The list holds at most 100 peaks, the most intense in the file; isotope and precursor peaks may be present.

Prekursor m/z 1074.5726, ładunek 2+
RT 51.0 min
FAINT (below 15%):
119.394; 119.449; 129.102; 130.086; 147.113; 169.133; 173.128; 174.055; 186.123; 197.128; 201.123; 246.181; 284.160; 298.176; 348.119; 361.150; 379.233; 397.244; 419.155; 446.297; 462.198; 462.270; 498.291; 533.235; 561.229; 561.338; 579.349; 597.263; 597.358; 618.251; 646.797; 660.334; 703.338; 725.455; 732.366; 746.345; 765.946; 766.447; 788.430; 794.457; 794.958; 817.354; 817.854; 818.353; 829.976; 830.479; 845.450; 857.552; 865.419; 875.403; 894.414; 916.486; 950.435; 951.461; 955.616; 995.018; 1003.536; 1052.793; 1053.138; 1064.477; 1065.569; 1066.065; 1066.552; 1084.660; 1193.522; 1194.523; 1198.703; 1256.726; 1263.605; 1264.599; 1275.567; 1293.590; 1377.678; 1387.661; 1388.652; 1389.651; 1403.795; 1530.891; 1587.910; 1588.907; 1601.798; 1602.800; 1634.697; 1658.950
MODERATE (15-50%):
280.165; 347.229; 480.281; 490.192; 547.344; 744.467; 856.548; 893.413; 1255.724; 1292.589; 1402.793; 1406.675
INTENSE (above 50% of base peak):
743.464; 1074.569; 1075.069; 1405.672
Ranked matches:
  AAW[Dioxidation]EAGKFGNEVIPVTVTVK [90%]
Modifications: dioxidation on W3
Elemental formula: C98H154N24O30
Error: +2.0 ppm
Bonds covered: 17 of 19
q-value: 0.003
Order not fixed by the main ion series: P14-V15
Explained peaks: 147.113 y1; 246.181 y2; 347.229 y3; 446.297 y4; 547.344 y5; 743.464 y7; 856.548 y8; 955.616 y9; 1084.660 y10; 1198.703 y11; 1255.724 y12; 1402.793 y13; 1530.891 y14; 765.946 y14++; 1587.910 y15; 794.457 y15++; 1658.950 y16; 829.976 y16++; 1003.536 y18++; 361.150 b3; 490.192 b4; 561.229 b5; 618.251 b6; 746.345 b7; 893.413 b8; 950.435 b9; 1064.477 b10; 1193.522 b11; 597.263 b11++; 1292.589 b12; 646.797 b12++; 1405.672 b13; 703.338 b13++; 1601.798 b15; 129.102 y1-H2O; 130.086 y1-NH3; 725.455 y7-H2O; 995.018 y18-NH3++; 875.403 b8-H2O; 1275.567 b12-NH3; 1387.661 b13-H2O; 1388.652 b13-NH3; 462.198 a4; 533.235 a5; 865.419 a8; 1264.599 a12; 1377.678 a13; 1065.569 precursor-H2O++; 1066.065 precursor-NH3++; 1074.569 precursor++; 169.133 int(PV-CO); 173.128 int(VT-CO); 186.123 int(GK); 197.128 int(PV); 201.123 int(VT); 280.165 int(PVT-H2O); 298.176 int(PVT); 348.119 int(W[Dioxidation]E); 397.244 int(PVTV); 419.155 int(AW[Dioxidation]E); 498.291 int(PVTVT); 597.358 int(PVTVTV); 744.467 y7 iso1; 766.447 y14++ iso1; 794.958 y15++ iso1; 830.479 y16++ iso1; 857.552 y8 iso1; 894.414 b8 iso1; 1075.069 precursor++ iso1; 1194.523 b11 iso1; 1256.726 y12 iso1; 1293.590 b12 iso1; 1389.651 b13-NH3 iso1; 1403.795 y13 iso1; 1406.675 b13 iso1; 1588.907 y15 iso1; 1602.800 b15 iso1

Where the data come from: The biological source of the sample is Homo sapiens. enzyme=trypsin. Which instrument and fragmentation? Q Exactive and HCD.